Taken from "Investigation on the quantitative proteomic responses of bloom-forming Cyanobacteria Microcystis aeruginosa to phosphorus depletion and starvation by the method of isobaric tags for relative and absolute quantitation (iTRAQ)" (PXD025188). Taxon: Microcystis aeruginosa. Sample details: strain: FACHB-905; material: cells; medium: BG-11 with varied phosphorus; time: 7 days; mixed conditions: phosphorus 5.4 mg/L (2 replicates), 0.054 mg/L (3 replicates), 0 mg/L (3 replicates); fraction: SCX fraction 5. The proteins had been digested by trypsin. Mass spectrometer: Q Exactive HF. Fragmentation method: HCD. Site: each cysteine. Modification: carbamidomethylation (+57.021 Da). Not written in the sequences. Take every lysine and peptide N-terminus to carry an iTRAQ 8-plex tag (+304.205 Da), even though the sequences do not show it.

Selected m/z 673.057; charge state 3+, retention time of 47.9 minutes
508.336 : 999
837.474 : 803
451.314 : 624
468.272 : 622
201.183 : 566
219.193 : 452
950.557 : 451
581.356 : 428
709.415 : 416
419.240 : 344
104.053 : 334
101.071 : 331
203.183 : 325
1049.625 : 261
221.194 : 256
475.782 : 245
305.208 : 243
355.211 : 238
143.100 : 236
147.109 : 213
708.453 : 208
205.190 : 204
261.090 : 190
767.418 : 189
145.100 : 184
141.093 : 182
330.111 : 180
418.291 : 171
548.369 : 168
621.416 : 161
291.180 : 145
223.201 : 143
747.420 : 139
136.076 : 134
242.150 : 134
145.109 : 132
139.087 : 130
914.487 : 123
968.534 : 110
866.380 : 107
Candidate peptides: {"YLQQLVMESLGK": "99%"}
Mods: only the fixed ones; Elemental formula: C77[13C]14H153N21[15N]2O25S; Calculated mass: 2016.1539 Da; Share of listed intensity explained: 56%; From protein: Glucose-6-phosphate isomerase (pgi, B0JVE7); Residues: 311-322; Protein's organism: Microcystis aeruginosa; Order taken from the database: M7-E8
Ions assigned:
508.336 : 999 = y2
837.474 : 803 = b4
451.314 : 624 = y1
468.272 : 622 = b1
201.183 : 566 = ?
219.193 : 452 = ?
950.557 : 451 = b5
581.356 : 428 = b2
709.415 : 416 = b3
419.240 : 344 = ?
104.053 : 334 = Imm-M
101.071 : 331 = Imm-Q
203.183 : 325 = ?
1049.625 : 261 = b6
221.194 : 256 = ?
475.782 : 245 = ?
305.208 : 243 = whole tag
355.211 : 238 = ?
143.100 : 236 = ?
147.109 : 213 = ?
708.453 : 208 = y4
205.190 : 204 = ?
261.090 : 190 = int(ME)
767.418 : 189 = ?
145.100 : 184 = ?
141.093 : 182 = ?
330.111 : 180 = ?
418.291 : 171 = ?
548.369 : 168 = ?
621.416 : 161 = y3
291.180 : 145 = ?
223.201 : 143 = ?
747.420 : 139 = ?
136.076 : 134 = Imm-Y
242.150 : 134 = int(LQ)
145.109 : 132 = ?
139.087 : 130 = ?
914.487 : 123 = ?
968.534 : 110 = y6
866.380 : 107 = ?